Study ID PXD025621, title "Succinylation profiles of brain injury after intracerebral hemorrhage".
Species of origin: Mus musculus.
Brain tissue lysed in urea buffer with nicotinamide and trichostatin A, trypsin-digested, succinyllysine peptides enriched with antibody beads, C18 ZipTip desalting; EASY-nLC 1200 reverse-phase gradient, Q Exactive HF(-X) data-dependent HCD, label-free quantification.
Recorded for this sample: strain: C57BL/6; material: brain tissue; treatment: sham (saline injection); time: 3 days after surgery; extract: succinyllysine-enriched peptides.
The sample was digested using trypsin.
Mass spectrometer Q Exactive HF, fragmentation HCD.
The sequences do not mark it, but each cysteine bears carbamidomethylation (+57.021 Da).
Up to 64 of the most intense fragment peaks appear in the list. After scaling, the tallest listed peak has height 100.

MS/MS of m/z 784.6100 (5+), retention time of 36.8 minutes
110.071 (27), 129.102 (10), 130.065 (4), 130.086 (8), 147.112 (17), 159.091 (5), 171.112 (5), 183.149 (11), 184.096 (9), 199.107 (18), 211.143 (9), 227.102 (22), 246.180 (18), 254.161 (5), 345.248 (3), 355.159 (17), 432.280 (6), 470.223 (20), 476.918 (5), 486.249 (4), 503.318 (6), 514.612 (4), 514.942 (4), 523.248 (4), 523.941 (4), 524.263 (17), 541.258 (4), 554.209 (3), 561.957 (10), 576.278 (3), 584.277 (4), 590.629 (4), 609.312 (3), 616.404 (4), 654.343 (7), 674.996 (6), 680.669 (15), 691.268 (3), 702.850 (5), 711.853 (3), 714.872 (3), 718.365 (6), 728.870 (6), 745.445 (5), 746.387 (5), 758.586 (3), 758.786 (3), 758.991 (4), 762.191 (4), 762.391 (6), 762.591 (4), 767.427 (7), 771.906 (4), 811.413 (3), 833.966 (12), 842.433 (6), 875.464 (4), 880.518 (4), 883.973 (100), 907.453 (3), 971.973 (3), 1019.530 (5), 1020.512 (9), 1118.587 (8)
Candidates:
1) IPEQSVLLLHACAHNPTGVDPRPEQWK[Succinyl]EIASVVK (probable)
Modified residues: succinylation on K27
Error: +1.0 ppm
Explained intensity: 69%
Cleavages seen: 15 of 33
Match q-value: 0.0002
Source protein: Aspartate aminotransferase, mitochondrial (Got2, P05202)
Location: 201-234
Observed mass: 3918.014 Da
Order not fixed by the main ion series: I1-P2, E3-V6, L9-H14, P16-V19, P21-K27
Matched peaks:
- y1, 147.112
- y2, 246.180
- y3, 345.248
- y4, 432.280
- y5, 503.318
- y6, 616.404
- y7, 745.445
- y14²⁺, 883.973
- y19²⁺, 1118.587
- b2, 211.143
- b6, 654.343
- b7, 767.427
- b8, 880.518
- b14³⁺, 523.941
- b15²⁺, 842.433
- b15³⁺, 561.957
- b19²⁺, 1019.530
- b20³⁺, 718.365
- y1-H2O, 129.102
- y1-NH3, 130.086
- y14-NH3²⁺, 875.464
- a2, 183.149
- internal PT-CO, 171.112
- internal PT, 199.107
- internal PE, 227.102
- internal PR, 254.161
- internal PEQ, 355.159
- internal PTGVD, 470.223
- internal PEQSV, 541.258
- H immonium, 110.071
- W immonium, 159.091